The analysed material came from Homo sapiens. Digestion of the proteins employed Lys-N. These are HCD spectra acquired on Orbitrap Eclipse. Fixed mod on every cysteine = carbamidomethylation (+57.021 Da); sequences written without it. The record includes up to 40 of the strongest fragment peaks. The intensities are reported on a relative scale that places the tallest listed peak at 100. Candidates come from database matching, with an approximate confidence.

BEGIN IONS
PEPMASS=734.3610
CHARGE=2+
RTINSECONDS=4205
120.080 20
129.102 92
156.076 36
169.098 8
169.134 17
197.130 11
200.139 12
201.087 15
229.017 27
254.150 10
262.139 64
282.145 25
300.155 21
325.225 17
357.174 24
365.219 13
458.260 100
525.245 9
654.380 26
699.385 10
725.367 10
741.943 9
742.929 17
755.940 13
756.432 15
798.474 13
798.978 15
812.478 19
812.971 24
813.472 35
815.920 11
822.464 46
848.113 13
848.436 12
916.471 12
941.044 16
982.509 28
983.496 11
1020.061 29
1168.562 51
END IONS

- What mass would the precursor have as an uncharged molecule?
  Using (m/z − 1.00728) × 2, the mass is 1466.707 Da.

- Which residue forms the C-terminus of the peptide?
  D, that is, aspartate.

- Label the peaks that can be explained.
  169.098: internal-PA; 201.087: b2; 262.139: y2; 282.145: b3-H2O; 300.155: b3; 325.225: internal-PVK; 357.174: b4; 365.219: internal-PAPV; 458.260: y4; 654.380: y6; 822.464: y8; 982.509: y9; 1168.562: y11

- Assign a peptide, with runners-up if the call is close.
  [Acetyl]-ASVGECPAPVPVKD 0.99

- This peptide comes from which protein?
  ATP synthase F(0) complex subunit f, mitochondrial (ATP5MF, P56134), residues 2 to 15.

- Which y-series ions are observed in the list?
  y2, y4, y6, y8, y9 and y11.